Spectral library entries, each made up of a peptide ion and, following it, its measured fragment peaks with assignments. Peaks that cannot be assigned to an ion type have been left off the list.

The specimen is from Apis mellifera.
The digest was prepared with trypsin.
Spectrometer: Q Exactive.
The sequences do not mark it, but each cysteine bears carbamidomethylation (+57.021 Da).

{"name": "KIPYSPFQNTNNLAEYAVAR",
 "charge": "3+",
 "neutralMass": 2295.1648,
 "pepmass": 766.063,
 "peakList": [[120.081, 48, "immonium F"], [136.076, 68, "immonium Y"], [175.119, 89, "y1"], [216.098, 16, "internal NT"], [217.133, 34, "internal PF-CO"], [224.176, 25, "b2-H2O"], [229.093, 22, "internal NN"], [233.128, 120, "internal PY-CO"], [242.186, 67, "b2"], [243.108, 13, "internal QN"], [245.128, 30, "internal PF"], [246.155, 60, "y2"], [261.122, 112, "internal PY"], [330.142, 46, "internal NTN"], [345.226, 48, "y3"], [348.155, 129, "internal PYS"], [364.151, 42, "internal AEY"], [373.187, 72, "internal PFQ"], [416.260, 101, "y4"], [435.189, 30, "internal AEYA"], [487.230, 15, "internal PFQN"], [579.324, 304, "y5"], [589.334, 31, "b5"], [592.279, 25, "internal PYSPF"], [690.351, 18, "y6-H2O"], [702.317, 18, "internal PFQNTN"], [708.367, 407, "y6"], [720.334, 44, "internal PYSPFQ"], [779.404, 1000, "y7"], [845.917, 13, "y15-NH3^2"], [889.421, 20, "y16-NH3^2"], [892.489, 218, "y8"], [989.490, 16, "y9-NH3"], [1006.534, 136, "y9"], [1019.484, 14, "y18-NH3^2"], [1075.547, 18, "b9"], [1103.536, 34, "y10-NH3"], [1120.570, 173, "y10"], [1221.611, 54, "y11"], [1318.646, 53, "y12-NH3"], [1335.649, 83, "y12"]]}
Estimated probability: 99%

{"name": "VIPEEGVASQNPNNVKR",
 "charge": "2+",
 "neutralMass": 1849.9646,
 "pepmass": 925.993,
 "peakList": [[175.119, 131, "y1"], [185.165, 73, "a2"], [199.108, 50, "internal PE-CO"], [213.160, 15, "b2"], [227.102, 123, "internal PE"], [303.216, 15, "y2"], [356.143, 101, "internal PEE"], [413.166, 68, "internal PEEG"], [512.238, 69, "internal PEEGV"], [516.326, 14, "y4"], [706.866, 21, "y13^2"], [727.420, 205, "y6"], [841.465, 89, "y7"], [969.526, 78, "y8"], [1056.551, 281, "y9"], [1110.574, 32, "y10-NH3"], [1127.592, 435, "y10"], [1226.640, 21, "y11"], [1283.673, 184, "y12"], [1412.730, 100, "y13"], [1620.796, 96, "y15-H2O"], [1638.811, 1000, "y15"]]}
Estimated probability: 99%